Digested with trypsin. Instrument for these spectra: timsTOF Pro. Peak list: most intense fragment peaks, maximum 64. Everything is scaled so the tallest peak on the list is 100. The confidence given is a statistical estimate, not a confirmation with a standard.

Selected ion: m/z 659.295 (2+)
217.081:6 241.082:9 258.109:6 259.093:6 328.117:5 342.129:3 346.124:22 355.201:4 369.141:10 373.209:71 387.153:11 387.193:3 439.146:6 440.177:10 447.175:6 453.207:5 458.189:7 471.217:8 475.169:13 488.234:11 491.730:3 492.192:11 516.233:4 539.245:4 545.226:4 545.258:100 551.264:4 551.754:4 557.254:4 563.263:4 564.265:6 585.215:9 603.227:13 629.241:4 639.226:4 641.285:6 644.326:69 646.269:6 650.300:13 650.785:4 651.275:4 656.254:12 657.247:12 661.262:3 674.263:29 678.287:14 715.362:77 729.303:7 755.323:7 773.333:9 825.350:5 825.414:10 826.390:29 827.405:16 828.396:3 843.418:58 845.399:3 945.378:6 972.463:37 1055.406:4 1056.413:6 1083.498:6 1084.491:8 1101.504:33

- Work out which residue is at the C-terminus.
  Residue: lysine (K).

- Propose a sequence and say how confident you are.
  SEEEQAVGDPEK
Conf.: 99%
Could also be: none found

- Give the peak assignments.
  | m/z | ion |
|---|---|
| 373.209 | y3 |
| 488.234 | y4 |
| 545.258 | y5 |
| 644.326 | y6 |
| 715.362 | y7 |
| 843.418 | y8 |
| 972.463 | y9 |
| 1101.504 | y10 |
| 217.081 | b2 |
| 346.124 | b3 |
| 475.169 | b4 |
| 603.227 | b5 |
| 674.263 | b6 |
| 773.333 | b7 |
| 945.378 | b9 |
| 355.201 | y3-18 |
| 825.414 | y8-18 |
| 826.390 | y8-17 |
| 1083.498 | y10-18 |
| 1084.491 | y10-17 |
| 328.117 | b3-18 |
| 585.215 | b5-18 |
| 656.254 | b6-18 |
| 755.323 | b7-18 |
| 447.175 | a4 |
| 646.269 | a6 |
| 650.785 | prec-17^2 |
| 241.082 | int EE-18 |
| 258.109 | int EQ |
| 259.093 | int EE |
| 342.129 | int DPE |
| 369.141 | int EEQ-18 |
| 387.153 | int EEQ |
| 458.189 | int EEQA |

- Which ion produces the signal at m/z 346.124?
  That peak, m/z 346.124, is b3: the first 3 residues (SEE), charge 1+.